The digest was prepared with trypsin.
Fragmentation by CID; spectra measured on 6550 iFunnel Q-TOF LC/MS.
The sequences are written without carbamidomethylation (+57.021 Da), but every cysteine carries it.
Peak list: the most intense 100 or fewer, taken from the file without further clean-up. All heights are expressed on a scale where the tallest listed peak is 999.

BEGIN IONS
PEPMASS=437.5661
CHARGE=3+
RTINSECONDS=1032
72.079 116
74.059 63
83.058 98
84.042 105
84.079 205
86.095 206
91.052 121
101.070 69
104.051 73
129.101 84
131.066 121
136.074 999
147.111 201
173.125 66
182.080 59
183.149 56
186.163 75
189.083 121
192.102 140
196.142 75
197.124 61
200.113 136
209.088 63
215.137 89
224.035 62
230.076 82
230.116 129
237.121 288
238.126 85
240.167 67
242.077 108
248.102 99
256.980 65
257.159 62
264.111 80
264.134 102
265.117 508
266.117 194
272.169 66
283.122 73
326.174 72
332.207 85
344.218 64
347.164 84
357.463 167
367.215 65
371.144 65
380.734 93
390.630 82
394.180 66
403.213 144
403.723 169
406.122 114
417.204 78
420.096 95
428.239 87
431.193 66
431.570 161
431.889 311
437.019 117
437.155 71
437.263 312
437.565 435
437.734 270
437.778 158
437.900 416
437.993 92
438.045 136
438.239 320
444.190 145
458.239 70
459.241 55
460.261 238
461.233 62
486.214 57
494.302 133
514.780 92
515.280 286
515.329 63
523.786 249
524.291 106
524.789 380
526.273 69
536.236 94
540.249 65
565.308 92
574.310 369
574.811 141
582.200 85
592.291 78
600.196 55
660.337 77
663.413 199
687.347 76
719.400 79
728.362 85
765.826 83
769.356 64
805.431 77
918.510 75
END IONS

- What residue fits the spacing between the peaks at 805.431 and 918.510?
  It works out to 113.079, which fits leucine or isoleucine (L/I) (residue mass 113.084).

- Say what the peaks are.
  147.111 is y1 +K; 74.059 is y1++; 494.302 is y4 +PLH; 805.431 is y7 +SSH; 403.213 is y7++; 918.510 is y8 +I; 523.786 is y9++ +Q; 574.310 is y10++ +T; 265.117 is b2 +YT; 129.101 is y1-H2O; 514.780 is y9-H2O++; 515.280 is y9-NH3++; 565.308 is y10-H2O++; 237.121 is a2; 431.570 is precursor-H2O+++; 431.889 is precursor-NH3+++; 437.565 is precursor+++; 84.079 is immonium K-NH3; 86.095 is immonium L/I; 101.070 is immonium Q; 136.074 is immonium Y; 238.126 is a2 13C; 437.900 is precursor+++ 13C; 524.291 is y9++ 13C; 574.811 is y10++ 13C

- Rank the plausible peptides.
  {"YTQISSHPLHK": "99%"}

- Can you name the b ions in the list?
  b2.

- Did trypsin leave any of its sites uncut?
  The peptide contains none.

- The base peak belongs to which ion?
  m/z 136.074 is identified as immonium Y, representing the immonium ion of tyrosine.

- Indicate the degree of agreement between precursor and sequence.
  The expected m/z is 437.5666, making the error -1.1 ppm.